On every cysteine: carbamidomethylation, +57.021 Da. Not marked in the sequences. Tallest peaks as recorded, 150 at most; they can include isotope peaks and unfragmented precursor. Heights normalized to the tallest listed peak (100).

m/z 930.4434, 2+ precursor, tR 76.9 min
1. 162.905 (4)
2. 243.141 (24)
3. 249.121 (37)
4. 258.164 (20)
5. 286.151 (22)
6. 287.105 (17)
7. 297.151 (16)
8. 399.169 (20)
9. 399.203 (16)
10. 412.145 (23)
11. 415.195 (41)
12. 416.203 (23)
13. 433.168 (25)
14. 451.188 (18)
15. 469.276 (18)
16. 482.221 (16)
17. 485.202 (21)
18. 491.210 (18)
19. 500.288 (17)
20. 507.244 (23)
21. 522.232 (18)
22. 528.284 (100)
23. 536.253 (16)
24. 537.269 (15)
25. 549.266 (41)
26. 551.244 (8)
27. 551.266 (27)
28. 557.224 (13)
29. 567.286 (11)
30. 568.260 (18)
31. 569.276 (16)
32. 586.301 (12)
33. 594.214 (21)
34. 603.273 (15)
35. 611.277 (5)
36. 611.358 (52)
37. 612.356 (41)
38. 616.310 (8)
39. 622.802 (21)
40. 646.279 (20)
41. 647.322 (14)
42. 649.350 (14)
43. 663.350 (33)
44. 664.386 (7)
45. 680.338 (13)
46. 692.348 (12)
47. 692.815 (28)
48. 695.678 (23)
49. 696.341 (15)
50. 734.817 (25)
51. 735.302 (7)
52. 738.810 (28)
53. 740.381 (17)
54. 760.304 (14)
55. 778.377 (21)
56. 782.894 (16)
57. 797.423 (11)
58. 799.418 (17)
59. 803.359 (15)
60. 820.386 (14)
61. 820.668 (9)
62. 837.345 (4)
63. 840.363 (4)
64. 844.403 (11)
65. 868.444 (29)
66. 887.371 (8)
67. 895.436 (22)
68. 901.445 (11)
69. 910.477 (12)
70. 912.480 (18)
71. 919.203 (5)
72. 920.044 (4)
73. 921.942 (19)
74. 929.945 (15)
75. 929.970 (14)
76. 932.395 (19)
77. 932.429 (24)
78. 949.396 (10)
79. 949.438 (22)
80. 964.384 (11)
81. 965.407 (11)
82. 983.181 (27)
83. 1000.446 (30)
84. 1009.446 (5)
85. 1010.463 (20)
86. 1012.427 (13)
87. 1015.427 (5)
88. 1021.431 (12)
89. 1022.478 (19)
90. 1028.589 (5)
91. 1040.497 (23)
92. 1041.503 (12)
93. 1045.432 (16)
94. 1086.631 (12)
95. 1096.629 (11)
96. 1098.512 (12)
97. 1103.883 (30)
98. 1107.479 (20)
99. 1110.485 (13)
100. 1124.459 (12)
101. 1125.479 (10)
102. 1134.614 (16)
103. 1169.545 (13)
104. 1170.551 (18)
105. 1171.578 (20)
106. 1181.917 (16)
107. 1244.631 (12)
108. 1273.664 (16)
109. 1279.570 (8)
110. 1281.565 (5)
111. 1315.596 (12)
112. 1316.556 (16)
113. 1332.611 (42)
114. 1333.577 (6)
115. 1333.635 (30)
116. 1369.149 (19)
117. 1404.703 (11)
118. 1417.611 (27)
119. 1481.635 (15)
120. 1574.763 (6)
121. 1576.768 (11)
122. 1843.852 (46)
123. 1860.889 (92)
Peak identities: y5 (611.358), y7 +GE (797.423), y9 +EN (1040.497), y10 +E (1169.545), y11 +Y (1332.611), y13 +EL (1574.763), b2 +WV (286.151), b3 +E (415.195), b4 +L (528.284), b6 +YE (820.386), b7 +E (949.438), y9-H2O (1022.478), y11-NH3 (1315.596), a2 (258.164), a4 (500.288), prec-NH3++ (921.942), b3 iso1 (416.203), y5 iso1 (612.356), y9 iso1 (1041.503), y10 iso1 (1170.551)
Sequence: WVELYEENGEFFLGK (0.99)
Mods: none | Formula: C89H122N18O26 | Protein: Lipoprotein (SAMN05444388_102637, A0A1M5JPG0) | Location: 80-94 | Taxon: Flavobacterium johnsoniae | Observed mass: 1858.872 Da | Order not shown by the fragments: W1-V2, G9-E10, F11-K15

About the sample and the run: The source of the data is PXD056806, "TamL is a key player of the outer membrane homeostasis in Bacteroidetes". Organism(s): Flavobacterium johnsoniae. The sample: medium: CYE medium. Digestion was done with trypsin. Instrument: timsTOF Pro.